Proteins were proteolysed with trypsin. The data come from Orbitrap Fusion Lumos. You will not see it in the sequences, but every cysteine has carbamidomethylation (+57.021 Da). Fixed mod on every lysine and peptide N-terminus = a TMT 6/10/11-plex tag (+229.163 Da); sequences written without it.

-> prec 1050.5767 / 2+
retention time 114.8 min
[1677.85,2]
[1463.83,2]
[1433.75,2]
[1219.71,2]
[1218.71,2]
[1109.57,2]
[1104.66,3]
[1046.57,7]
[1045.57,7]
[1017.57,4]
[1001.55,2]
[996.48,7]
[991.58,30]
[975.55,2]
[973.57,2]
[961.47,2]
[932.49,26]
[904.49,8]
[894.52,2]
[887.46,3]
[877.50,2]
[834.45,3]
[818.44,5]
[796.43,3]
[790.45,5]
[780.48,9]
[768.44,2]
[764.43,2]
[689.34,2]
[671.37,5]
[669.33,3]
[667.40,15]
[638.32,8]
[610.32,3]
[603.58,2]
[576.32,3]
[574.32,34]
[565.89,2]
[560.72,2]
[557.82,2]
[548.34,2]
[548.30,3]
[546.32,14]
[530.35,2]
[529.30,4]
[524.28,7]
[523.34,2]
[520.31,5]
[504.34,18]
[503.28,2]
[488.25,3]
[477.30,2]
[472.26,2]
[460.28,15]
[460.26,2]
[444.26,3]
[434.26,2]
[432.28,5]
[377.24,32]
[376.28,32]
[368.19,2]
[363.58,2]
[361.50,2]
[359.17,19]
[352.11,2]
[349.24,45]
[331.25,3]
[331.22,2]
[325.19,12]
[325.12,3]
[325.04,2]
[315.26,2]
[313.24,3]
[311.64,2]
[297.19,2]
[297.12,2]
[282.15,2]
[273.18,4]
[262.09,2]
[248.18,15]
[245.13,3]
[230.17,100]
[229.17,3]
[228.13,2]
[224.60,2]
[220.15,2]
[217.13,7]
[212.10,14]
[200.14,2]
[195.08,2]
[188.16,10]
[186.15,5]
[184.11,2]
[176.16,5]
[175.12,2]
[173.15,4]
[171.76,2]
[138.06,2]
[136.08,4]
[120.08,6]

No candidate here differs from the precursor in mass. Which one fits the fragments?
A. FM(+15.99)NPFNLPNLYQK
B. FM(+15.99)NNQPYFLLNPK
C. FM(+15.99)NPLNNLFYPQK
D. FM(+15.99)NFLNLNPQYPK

The answer is A, FM(+15.99)NPFNLPNLYQK.

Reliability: 0.99
Ions assigned: immonium F at 120.08; immonium Y at 136.08; whole tag at 230.17; internal-NLP at 325.19; a(1) at 349.24; internal-NPF at 359.17; y(1) at 376.28; b(1) at 377.24; b(2)-CH4SO at 460.28; internal-PFNL at 472.26; internal-PNLY at 488.25; y(2) at 504.34; b(2) at 524.28; b(3)-CH4SO at 574.32; a(3) at 610.32; b(3) at 638.32; y(3) at 667.40; b(4)-CH4SO at 671.37; y(4) at 780.48; b(5)-CH4SO at 818.44; y(5)-NH3 at 877.50; y(5) at 894.52; b(6)-CH4SO at 932.49; y(6) at 991.58; b(6) at 996.48; b(7)-CH4SO at 1045.57; b(7)-CH4SO 13C at 1046.57; y(7) at 1104.66; b(7) at 1109.57; y(8) at 1218.71; y(8) 13C at 1219.71; b(10) at 1433.75